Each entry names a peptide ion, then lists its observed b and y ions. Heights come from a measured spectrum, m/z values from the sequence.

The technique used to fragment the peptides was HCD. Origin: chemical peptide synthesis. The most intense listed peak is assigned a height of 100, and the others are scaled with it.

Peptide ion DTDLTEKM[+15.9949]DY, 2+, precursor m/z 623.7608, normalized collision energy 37
182.081 ... 48% = y1
217.082 ... 75% = b2
297.108 ... 19% = y2
332.109 ... 100% = b3
444.144 ... 38% = y3
546.241 ... 8% = b5
572.238 ... 50% = y4
675.283 ... 4% = b6
701.281 ... 15% = y5
802.329 ... 29% = y6
915.413 ... 8% = y7
1030.440 ... 4% = y8

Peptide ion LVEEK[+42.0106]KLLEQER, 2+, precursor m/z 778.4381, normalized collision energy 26
175.119 ... 13% = y1
213.160 ... 18% = b2
304.162 ... 4% = y2
342.202 ... 8% = b3
432.220 ... 22% = y3
471.245 ... 8% = b4
543.319 ... 16% = y8²⁺
561.263 ... 29% = y4
607.841 ... 25% = y9²⁺
641.350 ... 16% = b5
672.362 ... 100% = y10²⁺
674.347 ... 41% = y5
721.896 ... 30% = y11²⁺
769.445 ... 46% = b6
787.431 ... 56% = y6
882.529 ... 24% = b7
915.526 ... 50% = y7
995.614 ... 15% = b8
1085.631 ... 22% = y8
1124.656 ... 12% = b9
1214.674 ... 15% = y9
1252.715 ... 2% = b10
1343.717 ... 25% = y10
1381.757 ... 7% = b11

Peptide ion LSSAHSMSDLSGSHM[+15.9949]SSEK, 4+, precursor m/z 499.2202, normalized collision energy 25
147.113 ... 3% = y1
201.123 ... 7% = b2
367.661 ... 1% = y6²⁺
439.687 ... 3% = y8²⁺
458.695 ... 2% = b9²⁺
483.203 ... 6% = y9²⁺
539.745 ... 8% = y10²⁺
545.896 ... 10% = y15³⁺
569.575 ... 4% = y16³⁺
597.255 ... 4% = y5
598.586 ... 47% = y17³⁺
627.596 ... 100% = y18³⁺
640.775 ... 7% = y12²⁺
706.295 ... 4% = y13²⁺
749.811 ... 9% = y14²⁺
878.367 ... 3% = y8
916.383 ... 2% = b9
965.399 ... 3% = y9

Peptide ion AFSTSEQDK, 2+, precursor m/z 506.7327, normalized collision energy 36
147.113 ... 10% = y1
219.113 ... 41% = b2
262.140 ... 25% = y2
306.145 ... 4% = b3
390.198 ... 23% = y3
519.241 ... 15% = y4
606.273 ... 47% = y5
707.321 ... 29% = y6
794.353 ... 100% = y7
941.421 ... 3% = y8

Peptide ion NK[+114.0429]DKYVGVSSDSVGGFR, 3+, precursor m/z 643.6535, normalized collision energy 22
357.188 ... 12% = b2
379.209 ... 12% = y3
431.725 ... 12% = b6²⁺
436.230 ... 62% = y4
456.215 ... 21% = y9²⁺
460.235 ... 16% = b7²⁺
509.769 ... 53% = b8²⁺
534.259 ... 8% = y11²⁺
535.299 ... 26% = y5
553.285 ... 44% = b9²⁺
596.801 ... 10% = b10²⁺
622.331 ... 47% = y6
654.315 ... 34% = b11²⁺
697.831 ... 23% = b12²⁺
729.373 ... 17% = y14²⁺
737.358 ... 46% = y7
747.365 ... 27% = b13²⁺
775.876 ... 9% = b14²⁺
786.886 ... 17% = y15²⁺
824.390 ... 65% = y8
862.442 ... 26% = b6
907.955 ... 11% = y16²⁺
911.422 ... 100% = y9
919.463 ... 23% = b7
1018.532 ... 28% = b8
1067.512 ... 23% = y11

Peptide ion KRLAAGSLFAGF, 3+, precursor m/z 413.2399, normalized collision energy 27
166.086 ... 100% = y1
223.108 ... 55% = y2
294.145 ... 4% = y3
342.711 ... 5% = b7²⁺
399.253 ... 24% = b8²⁺
469.325 ... 2% = b4
472.787 ... 24% = b9²⁺
508.306 ... 11% = b10²⁺
536.817 ... 10% = b11²⁺
540.362 ... 5% = b5
597.383 ... 6% = b6
684.415 ... 8% = b7
797.499 ... 24% = b8
944.568 ... 5% = b9

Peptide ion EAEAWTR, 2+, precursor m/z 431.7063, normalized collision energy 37
175.119 ... 87% = y1
201.087 ... 29% = b2
276.167 ... 89% = y2
462.246 ... 94% = y3
533.283 ... 100% = y4
662.326 ... 44% = y5
733.363 ... 10% = y6

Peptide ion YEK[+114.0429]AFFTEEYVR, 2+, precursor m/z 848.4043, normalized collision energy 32
175.119 ... 10% = y1
274.187 ... 3% = y2
293.113 ... 7% = b2
437.251 ... 9% = y3
535.251 ... 27% = b3
566.293 ... 9% = y4
606.288 ... 9% = b4
695.336 ... 10% = y5
702.351 ... 11% = y10²⁺
753.357 ... 5% = b5
796.384 ... 34% = y6
900.425 ... 2% = b6
943.452 ... 63% = y7
1090.520 ... 98% = y8
1161.557 ... 100% = y9
1403.695 ... 16% = y10

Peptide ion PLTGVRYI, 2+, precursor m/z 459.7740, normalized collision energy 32
132.102 ... 2% = y1
211.144 ... 15% = b2
295.165 ... 1% = y2
312.192 ... 3% = b3
394.227 ... 2% = b7²⁺
451.266 ... 5% = y3
550.335 ... 2% = y4
607.356 ... 20% = y5
708.404 ... 100% = y6
821.488 ... 41% = y7

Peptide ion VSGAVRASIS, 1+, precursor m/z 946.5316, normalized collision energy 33
244.129 ... 8% = b3
315.166 ... 94% = b4
414.235 ... 28% = b5
533.304 ... 10% = y5
570.336 ... 100% = b6
632.373 ... 11% = y6
641.373 ... 13% = b7
703.410 ... 9% = y7
728.405 ... 55% = b8
760.431 ... 14% = y8
841.489 ... 95% = b9

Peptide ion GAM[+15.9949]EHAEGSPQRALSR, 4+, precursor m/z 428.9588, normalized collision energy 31
129.066 ... 30% = b2
175.119 ... 9% = y1
276.101 ... 1% = b3
276.500 ... 7% = y7³⁺
365.720 ... 1% = y6²⁺
375.235 ... 3% = y3
414.246 ... 38% = y7²⁺
436.897 ... 65% = y12³⁺
446.272 ... 5% = y4
457.762 ... 7% = y8²⁺
479.911 ... 11% = y13³⁺
486.273 ... 69% = y9²⁺
528.923 ... 100% = y14³⁺
550.794 ... 57% = y10²⁺
552.602 ... 7% = y15³⁺
586.313 ... 91% = y11²⁺
654.842 ... 32% = y12²⁺
719.363 ... 9% = y13²⁺

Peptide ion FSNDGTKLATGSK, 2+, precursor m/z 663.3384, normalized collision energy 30
147.113 ... 23% = y1
234.145 ... 18% = y2
235.108 ... 49% = b2
291.166 ... 49% = y3
392.214 ... 64% = y4
431.753 ... 6% = y9²⁺
463.251 ... 79% = y5
489.267 ... 30% = y10²⁺
546.288 ... 98% = y11²⁺
576.335 ... 80% = y6
589.804 ... 94% = y12²⁺
750.342 ... 19% = b7
863.426 ... 16% = b8
934.463 ... 18% = b9
977.526 ... 32% = y10
1035.510 ... 9% = b10
1091.569 ... 100% = y11
1178.601 ... 36% = y12

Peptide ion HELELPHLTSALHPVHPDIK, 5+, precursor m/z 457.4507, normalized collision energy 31
147.113 ... 53% = y1
236.642 ... 100% = y4²⁺
260.197 ... 94% = y2
267.109 ... 45% = b2
269.157 ... 6% = y7³⁺
305.171 ... 7% = y5²⁺
314.843 ... 7% = y8³⁺
375.224 ... 22% = y3
380.193 ... 19% = b3
403.232 ... 28% = y7²⁺
428.719 ... 53% = b7²⁺
471.761 ... 10% = y8²⁺
472.277 ... 53% = y4
485.261 ... 24% = b8²⁺
493.597 ... 22% = b13³⁺
509.235 ... 38% = b4
522.291 ... 8% = y14³⁺
525.947 ... 4% = b14³⁺
535.785 ... 27% = b9²⁺
554.642 ... 7% = y15³⁺
558.970 ... 6% = b15³⁺
579.301 ... 16% = b10²⁺
592.337 ... 4% = y16³⁺
609.336 ... 18% = y5
614.820 ... 29% = b11²⁺
622.320 ... 44% = b5
657.862 ... 17% = y12²⁺
671.362 ... 26% = b12²⁺
708.404 ... 10% = y6
714.404 ... 8% = y13²⁺
719.372 ... 14% = b6
739.891 ... 15% = b13²⁺
805.457 ... 31% = y7
831.460 ... 4% = y15²⁺
837.952 ... 4% = b15²⁺
856.431 ... 6% = b7
906.481 ... 3% = b16²⁺
1341.716 ... 6% = b12

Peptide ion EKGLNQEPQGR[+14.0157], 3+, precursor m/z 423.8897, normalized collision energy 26
189.135 ... 1% = y1
236.137 ... 22% = y4²⁺
246.156 ... 5% = y2
335.680 ... 2% = b6²⁺
374.215 ... 6% = y3
428.250 ... 1% = b4
471.267 ... 100% = y4
542.293 ... 3% = b5
600.310 ... 6% = y5
670.352 ... 5% = b6
799.394 ... 2% = b7